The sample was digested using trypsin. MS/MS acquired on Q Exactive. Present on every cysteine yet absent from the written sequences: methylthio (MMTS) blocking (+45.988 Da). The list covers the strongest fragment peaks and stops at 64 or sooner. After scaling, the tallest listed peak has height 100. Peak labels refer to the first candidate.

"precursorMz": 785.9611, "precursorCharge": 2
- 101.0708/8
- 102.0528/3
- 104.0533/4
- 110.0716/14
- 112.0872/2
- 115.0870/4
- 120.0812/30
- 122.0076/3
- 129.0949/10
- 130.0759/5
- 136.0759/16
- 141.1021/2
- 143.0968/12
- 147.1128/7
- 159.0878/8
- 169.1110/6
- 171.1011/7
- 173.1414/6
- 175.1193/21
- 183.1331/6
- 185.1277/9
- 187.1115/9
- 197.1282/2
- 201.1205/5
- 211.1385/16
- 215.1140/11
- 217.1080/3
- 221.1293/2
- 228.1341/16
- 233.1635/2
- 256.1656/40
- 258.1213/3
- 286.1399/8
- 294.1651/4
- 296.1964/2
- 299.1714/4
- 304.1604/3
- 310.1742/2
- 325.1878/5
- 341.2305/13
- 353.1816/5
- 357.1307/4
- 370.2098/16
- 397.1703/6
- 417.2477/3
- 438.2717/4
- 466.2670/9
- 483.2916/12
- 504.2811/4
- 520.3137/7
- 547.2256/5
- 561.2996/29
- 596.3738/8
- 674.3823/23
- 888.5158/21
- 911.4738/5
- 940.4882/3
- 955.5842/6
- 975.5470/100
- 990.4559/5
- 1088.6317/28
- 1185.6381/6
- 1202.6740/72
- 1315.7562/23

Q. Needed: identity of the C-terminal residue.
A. Arginine, written R.

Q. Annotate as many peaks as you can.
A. 175.1193 -> y1, 304.1604 -> y2, 417.2477 -> y3, 504.2811 -> y4, 561.2996 -> y5, 674.3823 -> y6, 888.5158 -> y8, 975.5470 -> y9, 1088.6317 -> y10, 1202.6740 -> y11, 1315.7562 -> y12, 256.1656 -> b3, 483.2916 -> b5, 596.3738 -> b6, 1185.6381 -> y11-17, 466.2670 -> b5-17, 115.0870 -> a2, 185.1277 -> int. AI, 228.1341 -> int. IN, 112.0872 -> imm R-17

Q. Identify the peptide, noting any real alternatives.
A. AAIINISTLLGSIER
Assignment confidence: 99%
Lower-ranked matches: none in contention

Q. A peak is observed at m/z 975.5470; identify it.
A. m/z: 975.5470 | Ion: y9 | Description: the last 9 residues (STLLGSIER), charge 1+

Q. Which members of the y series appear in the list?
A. y1, y2, y3, y4, y5, y6, y8, y9, y10, y11 and y12.

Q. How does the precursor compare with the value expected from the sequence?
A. The error is -0.9 ppm, given a calculated m/z of 785.9618.

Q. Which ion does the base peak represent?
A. m/z 975.5470 is labelled y9, which refers to the last 9 residues (STLLGSIER), charge 1+.